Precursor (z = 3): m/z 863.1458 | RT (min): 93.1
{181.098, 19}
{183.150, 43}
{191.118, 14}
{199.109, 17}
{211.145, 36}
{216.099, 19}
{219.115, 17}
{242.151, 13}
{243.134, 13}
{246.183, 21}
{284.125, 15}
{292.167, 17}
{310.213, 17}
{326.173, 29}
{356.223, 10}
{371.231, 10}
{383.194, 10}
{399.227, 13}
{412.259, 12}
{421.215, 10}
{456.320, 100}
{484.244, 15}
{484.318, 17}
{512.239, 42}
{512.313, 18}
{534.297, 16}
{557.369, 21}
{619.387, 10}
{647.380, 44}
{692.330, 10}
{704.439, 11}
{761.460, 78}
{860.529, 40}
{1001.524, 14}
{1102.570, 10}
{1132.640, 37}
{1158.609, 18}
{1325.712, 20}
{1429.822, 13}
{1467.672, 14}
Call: YKELLPIDGEPTVGSQVGFTPLVK
Estimated confidence: 99%
Modified residues: none
Precursor error: +8.1 ppm
Share of listed intensity explained: 81%
Bonds covered: 12 of 23
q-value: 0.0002
From protein: Threonine synthase (thrC, Q1PUL7)
Position in protein: 67-90
Organism: Kuenenia stuttgartiensis
Neutral mass: 2586.416 Da
Order not shown by the fragments: Y1-K2, P6-E10, P11-V13, G14-Q16, P21-L22, V23-K24
Labelled peaks: y4 (456.320); y7 (761.460); b5 (647.380); int. LP-CO (183.150); int. PIDGE (512.239); y8 (860.529); y11 (1132.640); int. LP (211.145); int. PID (326.173); y5 (557.369); y2 (246.183); int. PT-H2O (181.098); int. SQ (216.099); b10 (1158.609); b2 (292.167); int. KELL (484.318); int. PT (199.109); int. PLV (310.213); b4 (534.297); int. GEP (284.125); int. EL (243.134); y14 (1429.822); y6 (704.439); int. PIDG (383.194); int. KEL (371.231); b3 (421.215); a5 (619.387); int. ELL (356.223)

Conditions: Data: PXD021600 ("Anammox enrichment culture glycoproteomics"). The study's record names Candidatus Kuenenia stuttgartensis and Candidatus Brocadia sapporoensis. The sample: material: enrichment culture biomass. Proteins were digested with trypsin. Setup: Q Exactive, HCD.